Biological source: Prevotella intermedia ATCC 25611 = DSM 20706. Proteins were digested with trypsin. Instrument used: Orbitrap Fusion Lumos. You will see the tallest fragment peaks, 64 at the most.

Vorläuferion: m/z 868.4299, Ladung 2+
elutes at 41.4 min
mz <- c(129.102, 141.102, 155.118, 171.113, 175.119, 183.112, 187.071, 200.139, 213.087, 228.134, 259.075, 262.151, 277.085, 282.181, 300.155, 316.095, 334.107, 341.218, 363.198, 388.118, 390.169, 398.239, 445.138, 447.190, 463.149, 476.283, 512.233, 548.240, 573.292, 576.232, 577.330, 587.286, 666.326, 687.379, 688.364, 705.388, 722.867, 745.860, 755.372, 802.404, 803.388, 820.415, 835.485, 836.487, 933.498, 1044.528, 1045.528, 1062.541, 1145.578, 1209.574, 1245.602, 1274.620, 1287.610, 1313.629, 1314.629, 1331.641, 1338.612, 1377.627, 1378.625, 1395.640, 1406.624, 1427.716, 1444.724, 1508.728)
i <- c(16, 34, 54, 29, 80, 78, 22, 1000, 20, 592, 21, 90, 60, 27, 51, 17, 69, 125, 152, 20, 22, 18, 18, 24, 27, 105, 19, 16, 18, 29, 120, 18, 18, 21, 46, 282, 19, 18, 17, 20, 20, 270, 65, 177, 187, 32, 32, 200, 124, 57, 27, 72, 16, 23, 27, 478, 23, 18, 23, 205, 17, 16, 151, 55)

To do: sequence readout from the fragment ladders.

Given a precursor m/z of 868.4299 and a charge of 2+, the neutral mass equals 1734.845 Da.

y-ion ladder, read starting at the C-terminus, from H2O plus a proton (19.018):
y1 175.119: +156.101 = R
y2 262.151: +87.032 = S
y3 363.198: +101.047 = T
y4 476.283: +113.085 = L/I
y5 577.330: +101.047 = T
y6 705.388: +128.058 = Q
y7 820.415: +115.027 = D
y8 933.498: +113.083 = L/I
y9 1062.541: +129.043 = E
y10 1209.574: +147.033 = M(+15.99)
y11 1338.612: +129.038 = E
y12 1395.640: +57.028 = G
y13 1508.728: +113.088 = L/I
What remains between the final y ion and the whole peptide (MH+)? 227.12 = perhaps A + R, or L/I + N, or Q + V (order unknown)

b ions read from the N-terminal end; the starting point is a proton (1.007):
b2 228.134: +227.127 = perhaps A + R, or L/I + N, or Q + V (order unknown)
b3 341.218: +113.084 = L/I
b4 398.239: +57.021 = G

Sequence with mass gaps: [gap 227.127]LGEM(+15.99)ELDQTLTSR. L stands for leucine or isoleucine, which have the same mass.

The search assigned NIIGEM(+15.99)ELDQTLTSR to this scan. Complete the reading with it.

The gap of 227.127 is NI, calculated 227.127.
Total: 1734.846 Da calculated, 1734.845 Da from the precursor.

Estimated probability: 0.99
Explained peaks: 175.119 y1 | 262.151 y2 | 363.198 y3 | 476.283 y4 | 577.330 y5 | 705.388 y6 | 820.415 y7 | 933.498 y8 | 1062.541 y9 | 1209.574 y10 | 1338.612 y11 | 1395.640 y12 | 1508.728 y13 | 228.134 b2 | 341.218 b3 | 398.239 b4 | 687.379 y6-H2O | 688.364 y6-NH3 | 802.404 y7-H2O | 803.388 y7-NH3 | 1044.528 y9-H2O | 1145.578 y10-CH4SO | 1274.620 y11-CH4SO | 1331.641 y12-CH4SO | 1377.627 y12-H2O | 1378.625 y12-NH3 | 1444.724 y13-CH4SO | 745.860 y13-H2O^2+ | 200.139 a2 | 171.113 int. IG | 187.071 int. GE | 259.075 int. EM(+15.99)-H2O | 277.085 int. EM(+15.99) | 300.155 int. IGE | 316.095 int. GEM(+15.99)-H2O | 334.107 int. GEM(+15.99) | 390.169 int. M(+15.99)EL | 447.190 int. IGEM(+15.99) | 463.149 int. GEM(+15.99)E | 1045.528 y9-H2O isotope